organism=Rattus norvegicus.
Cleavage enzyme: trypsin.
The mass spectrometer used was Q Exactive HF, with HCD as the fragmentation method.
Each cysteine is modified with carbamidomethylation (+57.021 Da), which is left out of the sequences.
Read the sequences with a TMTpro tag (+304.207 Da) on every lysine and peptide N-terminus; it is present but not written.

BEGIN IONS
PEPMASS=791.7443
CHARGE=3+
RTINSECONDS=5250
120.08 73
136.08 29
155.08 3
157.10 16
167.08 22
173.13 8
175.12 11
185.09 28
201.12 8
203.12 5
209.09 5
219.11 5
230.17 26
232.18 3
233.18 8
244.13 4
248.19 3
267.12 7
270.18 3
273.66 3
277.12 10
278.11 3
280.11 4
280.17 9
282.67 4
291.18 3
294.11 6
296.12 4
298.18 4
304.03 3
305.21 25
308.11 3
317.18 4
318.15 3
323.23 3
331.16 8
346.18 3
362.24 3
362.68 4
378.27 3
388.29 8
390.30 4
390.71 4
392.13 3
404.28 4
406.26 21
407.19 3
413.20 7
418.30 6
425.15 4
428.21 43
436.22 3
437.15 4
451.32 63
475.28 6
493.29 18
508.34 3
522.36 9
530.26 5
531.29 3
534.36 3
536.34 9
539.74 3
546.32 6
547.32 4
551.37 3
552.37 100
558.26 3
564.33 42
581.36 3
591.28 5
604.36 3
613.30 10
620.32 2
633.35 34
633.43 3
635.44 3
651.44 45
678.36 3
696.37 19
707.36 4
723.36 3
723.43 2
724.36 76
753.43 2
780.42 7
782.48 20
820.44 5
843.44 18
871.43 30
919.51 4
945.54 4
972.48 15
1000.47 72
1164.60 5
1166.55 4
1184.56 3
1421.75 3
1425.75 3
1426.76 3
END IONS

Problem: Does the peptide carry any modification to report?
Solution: Yes, specifically oxidation on M12.

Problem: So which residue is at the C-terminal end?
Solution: The residue is lysine (K).

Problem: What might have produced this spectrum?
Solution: TSACFEPSLDYM[+15.9949]VTK
Est. probability: 0.85

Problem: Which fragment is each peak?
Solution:
451.32  y1
552.37  y2
651.44  y3
406.26  b1
493.29  b2
564.33  b3
724.36  b4
871.43  b5
1000.47  b6
1184.56  b8
534.36  y2-H2O
633.43  y3-H2O
475.28  b2-H2O
546.32  b3-H2O
1166.55  b8-H2O
378.27  a1
536.34  a3
696.37  a4
843.44  a5
972.48  a6
157.10  internal PS-CO
167.08  internal PS-H2O
173.13  internal SL-CO
185.09  internal PS
201.12  internal SL
277.12  internal FE
280.11  internal CF-CO
280.17  internal PSL-H2O
298.18  internal PSL
308.11  internal CF
413.20  internal PSLD
437.15  internal CFE
120.08  immonium F
136.08  immonium Y
305.21  tag ion